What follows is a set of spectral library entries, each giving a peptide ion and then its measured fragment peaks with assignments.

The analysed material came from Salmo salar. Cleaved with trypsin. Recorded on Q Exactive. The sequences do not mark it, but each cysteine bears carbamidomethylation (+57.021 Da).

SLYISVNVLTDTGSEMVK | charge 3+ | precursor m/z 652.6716
173.128  999 = a2;
967.437  579 = y9;
751.364  451 = y7;
364.186  409 = b3;
201.123  401 = b2;
184.073  381;
866.394  338 = y8;
249.159  329 = int. LY-CO;
650.317  311 = y6;
1080.526  235 = y10;
301.151  227 = int. SVN;
210.025  207;
214.118  192 = int. VN;
377.223  154 = y3;
346.175  150 = b3-H2O;
400.220  138 = int. SVNV;
1062.514  135 = y10-H2O;
949.425  132 = y9-H2O;
277.154  127 = int. LY;
532.276  126;
217.083  124 = int. TD;
246.181  124 = y2;
515.284  117;
914.470  112;
178.053  111;
634.335  106;
777.403  93;
319.166  90;
382.209  88;
282.181  85;
372.224  83;
477.272  79 = b4;
498.221  78;
645.362  77 = b6-H2O;
564.309  75 = b5;
415.231  74;
513.305  73;
876.483  71 = b8;
1293.644  70 = y12;
369.214  70;
760.388  69 = b7-NH3;
506.266  69 = y4;
704.250  68;
495.290  66;
1027.544  62;
593.298  40 = y5;
1275.633  39 = y12-H2O;
616.323  37;
577.290  36;
676.366  36;
869.413  36;
598.297  36;
759.401  36 = b7-H2O;
472.168  35;
693.367  34;
848.380  34 = y8-H2O;
803.322  33;
1180.585  26;
896.537  25;
1001.462  24;
1179.594  24 = y11;
1743.465  23;
1015.468  22
Reliability: 0.99

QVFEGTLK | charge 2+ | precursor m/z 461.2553
183.113  999;
694.376  894 = y6;
182.129  832;
418.265  764 = y4;
547.308  581 = y5;
359.027  480;
200.139  420 = a2;
210.123  402 = b2-H2O;
626.294  396;
260.196  330 = y2;
277.118  317 = int. FE;
529.299  287 = y5-H2O;
452.250  256 = prec-H2O++;
400.255  236 = y4-H2O;
644.303  186 = b6-H2O;
417.176  182;
543.256  161 = b5-H2O;
155.118  137;
486.232  137 = b4-H2O;
357.193  128 = b3-H2O;
288.118  127 = int. EGT;
676.369  106 = y6-H2O;
793.442  88 = y7;
616.311  81;
502.268  77;
334.140  74 = int. FEG;
739.377  42;
642.313  37;
809.887  22;
729.392  22
Reliability: 0.99

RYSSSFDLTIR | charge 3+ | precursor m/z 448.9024
617.362  999 = y5;
389.250  953 = y3;
581.268  948 = b5;
502.335  836 = y4;
506.273  798;
175.119  648 = y1;
563.257  600 = b5-H2O;
553.273  599 = a5;
843.363  533 = b7;
210.025  403;
259.075  348;
288.203  272 = y2;
700.341  253 = a6;
201.123  247;
476.225  233 = b4-H2O;
494.236  229 = b4;
187.144  195;
195.076  153;
599.353  150 = y5-H2O;
275.150  148;
362.027  142;
407.203  141 = b3;
167.081  134;
158.093  134 = y1-NH3;
271.176  133 = y2-NH3;
728.341  132 = b6;
263.103  131 = int. FD;
771.378  124;
764.430  123 = y6;
207.113  119;
663.316  106;
620.360  106;
306.160  96;
320.173  88 = b2;
312.155  87;
361.025  87;
683.314  60;
372.222  59 = y3-NH3;
719.382  55;
827.346  51 = b7-NH3 isotope;
826.341  50 = b7-NH3;
379.209  44 = a3;
825.353  44 = b7-H2O;
937.512  16;
1106.175  13
Reliability: 0.99

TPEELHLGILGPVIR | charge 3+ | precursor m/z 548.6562
541.346  999 = y5;
824.537  831 = y8;
654.430  783 = y6;
937.623  378 = y9;
536.209  355;
388.700  296;
484.324  281 = y4;
175.119  232 = y1;
171.113  230 = a2;
210.025  200;
606.287  195 = int. PEELH;
199.108  183 = b2;
767.514  176 = y7;
431.243  175;
251.150  166 = int. LH;
439.228  164 = b8++;
356.145  162 = int. PEE;
479.185  161;
776.388  150;
354.171  141 = b6++;
227.102  137 = int. PE;
289.650  137;
207.113  136;
689.322  129 = b6-H2O;
303.647  129;
504.210  129;
877.445  125 = b8;
242.666  121 = y4++;
387.272  119 = y3;
679.340  117 = a6;
469.229  111 = int. PEEL;
340.174  110;
755.355  109;
578.292  108;
1074.673  103 = y10;
546.754  101;
707.337  100 = b6;
624.782  97;
234.145  90;
601.263  88;
524.321  87 = y5-NH3;
912.417  83;
380.192  80 = int. ELH;
271.176  78 = y5++;
491.225  75;
876.464  74;
889.478  68;
820.408  27;
1011.483  25;
962.534  24;
1059.590  24;
783.400  24;
1071.392  23
Reliability: 0.99

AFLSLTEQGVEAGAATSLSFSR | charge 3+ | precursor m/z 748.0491
797.415  999 = y7;
996.512  714 = y10;
696.367  709 = y6;
868.452  699 = y8;
303.065  613;
219.113  609 = b2;
496.251  599 = y4;
191.118  496 = a2;
609.337  416 = y5;
331.060  330;
1067.550  309 = y11;
401.219  309 = b4-H2O;
1196.588  253 = y12;
939.488  238 = y9;
409.221  230 = y3;
201.123  219 = int. LS;
978.498  181 = y10-H2O;
1178.579  165 = y12-H2O;
175.119  164 = y1;
947.480  154 = b9;
850.440  146 = y8-H2O;
935.477  136;
1064.525  128;
419.227  122 = b4;
173.128  119 = int. LS-CO;
287.175  118;
229.118  117 = int. VE;
1352.685  111 = y14;
1049.533  110 = y11-H2O;
262.152  110 = y2;
396.186  110;
577.372  108;
820.461  105;
1046.535  102;
245.123  101 = y2-NH3;
155.081  100;
284.160  99;
254.150  97;
514.303  97 = b5-H2O;
779.399  93 = y7-H2O;
478.302  92;
532.312  88 = b5;
414.198  88 = int. EQGV;
368.192  83;
921.475  83 = y9-H2O;
1163.582  81;
502.266  79;
730.403  74;
392.193  70 = y3-NH3;
311.135  69;
571.343  69;
1334.665  68 = y14-H2O;
679.342  68 = y6-NH3;
407.265  67;
633.360  61 = b6;
484.248  60;
644.293  60;
1175.574  59;
541.260  59;
598.280  34;
744.398  34 = b7-H2O;
828.427  33;
712.393  31;
1086.526  31
Reliability: 0.99

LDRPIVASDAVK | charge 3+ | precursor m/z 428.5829
567.361  999 = a5;
595.358  983 = b5;
590.314  738 = y6;
274.103  634 = int. ASD;
284.184  623;
385.219  397 = b3;
519.278  380 = y5;
454.277  368 = a4;
345.141  366 = int. ASDA;
666.431  262 = a6;
694.428  248 = b6;
159.113  241 = y3++;
482.273  238 = b4;
317.218  234 = y3;
854.439  227;
246.181  214 = y2;
175.119  182;
432.253  166;
183.149  153;
203.066  144 = int. SD;
237.123  138;
256.091  138 = int. ASD-H2O;
227.642  136;
444.207  134;
689.384  132 = y7;
255.108  125;
672.343  121;
925.466  119;
339.249  118;
585.825  106 = y11++;
611.311  104;
373.172  102 = int. VASD;
367.245  99 = int. RPI;
416.214  88;
333.718  87;
739.411  79;
426.197  75;
996.545  72;
1024.554  37;
760.384  34;
969.508  26;
810.449  25
Reliability: 0.99